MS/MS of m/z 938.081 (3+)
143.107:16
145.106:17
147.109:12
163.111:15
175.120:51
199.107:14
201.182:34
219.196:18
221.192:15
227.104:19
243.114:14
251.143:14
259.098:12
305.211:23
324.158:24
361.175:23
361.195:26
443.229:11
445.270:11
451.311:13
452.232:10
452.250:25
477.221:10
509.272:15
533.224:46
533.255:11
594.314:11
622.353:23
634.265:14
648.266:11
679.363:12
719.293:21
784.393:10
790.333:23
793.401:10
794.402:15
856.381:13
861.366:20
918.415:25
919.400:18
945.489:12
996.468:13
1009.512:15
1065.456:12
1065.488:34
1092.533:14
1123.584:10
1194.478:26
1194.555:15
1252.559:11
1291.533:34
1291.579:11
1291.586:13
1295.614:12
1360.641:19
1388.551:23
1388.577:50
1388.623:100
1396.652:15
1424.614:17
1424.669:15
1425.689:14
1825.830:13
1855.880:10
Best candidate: (+304.21)-M(+15.99)GLGNSETQGEPPEFGAAADGDADR
Chance of being right: 0.99
Mods: an iTRAQ 8-plex tag on the N-terminus and oxidation on M1; Molecular formula: C108[13C]7H178N33[15N]O46S; Calculated mass: 2811.2560 Da; Intensity explained: 42%; Backbone bonds with an ion: 15 of 24; Protein match: phosphoglucomutase (alpha-D-glucose-1,6-bisphosphate-dependent) (Ahy_A05g022320, A0A444Z2W0); Organism: Arachis hypogaea; Measured neutral mass: 2811.221 Da
Fragment matches:
143.107:16 ?
145.106:17 ?
147.109:12 ?
163.111:15 ?
175.120:51 y1
199.107:14 ?
201.182:34 ?
219.196:18 ?
221.192:15 ?
227.104:19 ?
243.114:14 ?
251.143:14 ?
259.098:12 ?
305.211:23 tag ion
324.158:24 internal-EPP
361.175:23 ?
361.195:26 ?
443.229:11 ?
445.270:11 b2-CH4SO
451.311:13 ?
452.232:10 ?
452.250:25 b1
477.221:10 ?
509.272:15 b2
533.224:46 y5
533.255:11 ?
594.314:11 ?
622.353:23 b3
634.265:14 ?
648.266:11 y6
679.363:12 b4
719.293:21 y7
784.393:10 ?
790.333:23 y8
793.401:10 ?
794.402:15 ?
856.381:13 ?
861.366:20 y9
918.415:25 ?
919.400:18 ?
945.489:12 b7-CH4SO
996.468:13 ?
1009.512:15 b7
1065.456:12 y11
1065.488:34 ?
1092.533:14 b8-H2O
1123.584:10 ?
1194.478:26 ?
1194.555:15 ?
1252.559:11 ?
1291.533:34 y13
1291.579:11 ?
1291.586:13 ?
1295.614:12 b10
1360.641:19 ?
1388.551:23 ?
1388.577:50 ?
1388.623:100 y14
1396.652:15 ?
1424.614:17 ?
1424.669:15 b11
1425.689:14 ?
1825.830:13 ?
1855.880:10 ?

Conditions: Sampled organism(s): Arachis hypogaea. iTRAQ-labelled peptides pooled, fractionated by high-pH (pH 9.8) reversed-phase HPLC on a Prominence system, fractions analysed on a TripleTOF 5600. The sample was digested using trypsin. Spectra from TripleTOF 5600.